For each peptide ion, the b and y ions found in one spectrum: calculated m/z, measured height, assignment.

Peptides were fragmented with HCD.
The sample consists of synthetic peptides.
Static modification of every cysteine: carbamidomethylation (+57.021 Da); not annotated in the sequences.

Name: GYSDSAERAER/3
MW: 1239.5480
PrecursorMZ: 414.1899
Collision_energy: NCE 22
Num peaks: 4
221.0921 5 b2
409.7094 8 y7++
467.2229 8 y8++
510.7389 100 y9++

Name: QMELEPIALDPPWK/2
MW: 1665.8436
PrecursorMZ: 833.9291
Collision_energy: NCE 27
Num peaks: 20
147.1128 2 y1
260.1064 12 b2
333.1921 1 y2
389.1489 15 b3
430.2449 3 y3
502.2330 7 b4
518.7949 7 y9++
527.2977 100 y4
631.2756 14 b5
642.3246 6 y5
755.4086 5 y6
826.4457 10 y7
841.4124 1 b7
939.5298 2 y8
1025.5336 2 b9
1036.5826 83 y9
1140.5605 3 b10
1165.6252 16 y10
1278.7092 10 y11
1407.7518 8 y12

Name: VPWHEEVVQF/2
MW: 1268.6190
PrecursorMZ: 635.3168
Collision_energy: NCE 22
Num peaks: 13
166.0863 43 y1
294.1448 44 y2
389.6796 4 b6++
393.2133 8 y3
439.2138 17 b7++
488.7480 23 b8++
520.2667 3 b4
552.7773 96 b9++
585.7825 4 y9++
778.3519 9 b6
877.4203 51 b7
976.4887 100 b8
1104.5472 29 b9